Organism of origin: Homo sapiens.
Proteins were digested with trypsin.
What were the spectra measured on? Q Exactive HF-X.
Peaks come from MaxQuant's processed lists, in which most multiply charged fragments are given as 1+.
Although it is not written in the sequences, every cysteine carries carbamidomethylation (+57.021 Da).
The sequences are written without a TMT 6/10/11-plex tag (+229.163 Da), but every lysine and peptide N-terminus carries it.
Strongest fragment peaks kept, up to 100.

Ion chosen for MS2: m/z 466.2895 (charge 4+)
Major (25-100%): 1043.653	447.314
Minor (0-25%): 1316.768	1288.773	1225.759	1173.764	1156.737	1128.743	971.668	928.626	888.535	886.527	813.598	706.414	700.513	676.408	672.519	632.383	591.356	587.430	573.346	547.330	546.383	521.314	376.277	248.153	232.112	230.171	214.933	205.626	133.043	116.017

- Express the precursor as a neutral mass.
  That works out to 1861.129 Da: (m/z − 1.00728) × 4.

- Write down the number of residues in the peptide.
  A total of 10 residues.

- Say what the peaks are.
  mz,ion
376.277,y1 +K
447.314,y2 +A
546.383,y3 +V
706.414,y4 +C
587.430,b1 +K
700.513,b2 +I
813.598,b3 +L
928.626,b4 +D
1043.653,b5 +D
1156.737,b6 +I
1316.768,b7 +C
672.519,a2
1128.743,a6
1288.773,a7
133.043,imm(C(cam))
230.171,tag ion

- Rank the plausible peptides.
  KILDDICVAK (prob. 0.99)

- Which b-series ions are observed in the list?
  b1, b2, b3, b4, b5, b6 and b7.

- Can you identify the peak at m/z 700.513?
  It is b2 at m/z 700.513: the first 2 residues (KI), charge 1+.